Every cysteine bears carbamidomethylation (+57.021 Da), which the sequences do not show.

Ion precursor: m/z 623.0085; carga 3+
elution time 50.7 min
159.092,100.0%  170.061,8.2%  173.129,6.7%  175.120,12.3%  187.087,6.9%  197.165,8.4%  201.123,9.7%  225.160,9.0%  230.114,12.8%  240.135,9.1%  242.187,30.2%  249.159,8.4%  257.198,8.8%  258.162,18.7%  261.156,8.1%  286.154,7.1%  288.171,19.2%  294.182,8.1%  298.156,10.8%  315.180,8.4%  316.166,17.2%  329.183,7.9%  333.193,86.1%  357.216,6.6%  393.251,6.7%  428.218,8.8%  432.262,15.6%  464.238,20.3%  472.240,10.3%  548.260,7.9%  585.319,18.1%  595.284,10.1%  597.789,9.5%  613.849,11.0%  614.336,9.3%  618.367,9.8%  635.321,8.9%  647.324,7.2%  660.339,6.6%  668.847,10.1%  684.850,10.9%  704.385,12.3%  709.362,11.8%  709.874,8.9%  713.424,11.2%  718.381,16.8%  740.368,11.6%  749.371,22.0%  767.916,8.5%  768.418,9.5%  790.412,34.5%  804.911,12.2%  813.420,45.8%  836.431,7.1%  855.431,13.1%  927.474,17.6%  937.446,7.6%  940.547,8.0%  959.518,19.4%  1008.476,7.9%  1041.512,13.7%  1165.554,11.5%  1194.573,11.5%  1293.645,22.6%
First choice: LKKEVDINHGDSVVWK (prob. 99%)
PTMs: none; Formula: C84H135N23O25; Calculated monoisotopic mass: 1865.9999 Da; Precursor error: +2.0 ppm; Matched intensity: 63%; Bond coverage: 12 of 15; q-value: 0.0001; Protein: Egg-specific protein (693022, Q17219); Location: 117-132; Organism: Bombyx mori; Neutral mass: 1866.004 Da; Residues whose order the peaks leave open: L1-K2, G10-D11, W15-K16
Matched peaks: immonium W 159.092 | b2-NH3 225.160 | b2 242.187 | internal KK 257.198 | internal VW-CO 258.162 | internal VW 286.154 | y2-H2O 315.180 | y2-NH3 316.166 | y2 333.193 | b6^2+ 357.216 | y3 432.262 | y8^2+ 464.238 | internal KEVD 472.240 | y5 618.367 | y11^2+ 635.321 | b12-NH3^2+ 660.339 | b12^2+ 668.847 | y12^2+ 684.850 | b13-NH3^2+ 709.874 | b6 713.424 | b13^2+ 718.381 | y13-H2O^2+ 740.368 | y13^2+ 749.371 | b14^2+ 767.916 | b14^2+ M+1 768.418 | y7 790.412 | y14-NH3^2+ 804.911 | y14^2+ 813.420 | y8 927.474 | b8 940.547 | y9 1041.512

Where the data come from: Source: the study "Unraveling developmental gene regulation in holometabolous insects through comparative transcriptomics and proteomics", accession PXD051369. Source species: Bombyx mori. The sample: material: whole animal; time: egg, freshly laid (white); stage: egg. Proteins were subjected to digestion with trypsin. The measurements used Orbitrap Exploris 480 as the mass spectrometer and HCD for fragmentation.